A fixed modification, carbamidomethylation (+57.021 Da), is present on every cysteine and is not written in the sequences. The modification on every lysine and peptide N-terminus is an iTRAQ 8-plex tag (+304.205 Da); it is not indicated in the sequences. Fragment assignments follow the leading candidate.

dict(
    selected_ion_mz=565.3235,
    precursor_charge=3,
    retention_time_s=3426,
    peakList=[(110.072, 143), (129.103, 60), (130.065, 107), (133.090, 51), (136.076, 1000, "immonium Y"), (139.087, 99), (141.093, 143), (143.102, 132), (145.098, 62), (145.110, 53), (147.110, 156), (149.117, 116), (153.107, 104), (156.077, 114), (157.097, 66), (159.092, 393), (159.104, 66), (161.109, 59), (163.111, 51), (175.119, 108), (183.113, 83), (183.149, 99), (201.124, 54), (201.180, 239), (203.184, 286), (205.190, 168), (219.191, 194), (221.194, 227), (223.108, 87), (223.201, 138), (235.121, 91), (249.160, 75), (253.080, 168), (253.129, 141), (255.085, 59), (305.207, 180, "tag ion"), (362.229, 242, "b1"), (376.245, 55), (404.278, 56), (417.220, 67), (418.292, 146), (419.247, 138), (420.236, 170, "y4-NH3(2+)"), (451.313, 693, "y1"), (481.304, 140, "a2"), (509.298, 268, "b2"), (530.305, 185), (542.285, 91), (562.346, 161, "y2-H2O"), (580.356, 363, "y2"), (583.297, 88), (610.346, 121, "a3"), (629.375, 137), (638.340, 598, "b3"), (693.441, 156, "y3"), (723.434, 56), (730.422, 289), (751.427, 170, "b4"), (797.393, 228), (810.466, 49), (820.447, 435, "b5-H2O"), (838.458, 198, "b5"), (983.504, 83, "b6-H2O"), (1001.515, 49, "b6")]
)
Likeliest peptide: GFELSYLEK, probability 99%
Formula: C65[13C]14H124N16[15N]2O22
Intensity explained: 47%
Bonds covered: 8 of 8
Neutral mass: 1692.949 Da
Order taken from the database: none

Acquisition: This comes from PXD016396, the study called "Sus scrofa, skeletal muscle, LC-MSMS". Taxonomy: Sus scrofa domesticus. Digestion was done with trypsin. The mass spectrometer used was Orbitrap Fusion, with HCD as the fragmentation method.